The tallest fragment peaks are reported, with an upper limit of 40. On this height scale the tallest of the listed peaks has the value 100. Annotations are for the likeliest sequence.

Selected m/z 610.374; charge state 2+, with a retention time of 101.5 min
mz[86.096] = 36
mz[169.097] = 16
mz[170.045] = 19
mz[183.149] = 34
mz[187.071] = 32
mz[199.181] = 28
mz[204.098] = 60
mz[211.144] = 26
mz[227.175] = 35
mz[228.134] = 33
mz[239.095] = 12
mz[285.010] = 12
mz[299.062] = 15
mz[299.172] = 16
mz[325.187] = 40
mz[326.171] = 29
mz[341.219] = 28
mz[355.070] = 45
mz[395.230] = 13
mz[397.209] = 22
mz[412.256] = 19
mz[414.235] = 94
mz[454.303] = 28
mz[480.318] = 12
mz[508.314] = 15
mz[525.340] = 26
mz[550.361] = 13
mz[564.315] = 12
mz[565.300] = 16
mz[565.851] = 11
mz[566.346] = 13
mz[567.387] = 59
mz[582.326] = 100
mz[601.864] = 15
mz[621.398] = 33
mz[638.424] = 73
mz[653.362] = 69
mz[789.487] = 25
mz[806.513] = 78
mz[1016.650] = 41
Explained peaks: {"204.098": "y2", "414.235": "y4", "582.326": "y6", "653.362": "y7", "227.175": "b2", "454.303": "b4", "567.387": "b5", "638.424": "b6", "806.513": "b8", "1016.650": "b10", "187.071": "y2-17", "299.172": "y3-18", "397.209": "y4-17", "565.300": "y6-17", "550.361": "b5-17", "621.398": "b6-17", "789.487": "b8-17", "199.181": "a2", "601.864": "parent-17^2", "169.097": "int(AP)", "183.149": "int(PL-28)", "211.144": "int(PL)", "228.134": "int(LN)", "325.187": "int(PLN)", "341.219": "int(LLN)", "412.256": "int(LNLA)", "86.096": "imm L/I"}
Likeliest peptide: LLLNLAPAPLNA
Probability: 0.99
Modifications: none
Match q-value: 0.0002
Protein's organism: Homo sapiens
Residues whose order the peaks leave open: L3-N4, P7-A8, P9-L10, N11-A12

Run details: The sample was obtained from Homo sapiens. No protease was used to prepare these peptides. Acquisition: HCD on Orbitrap Fusion.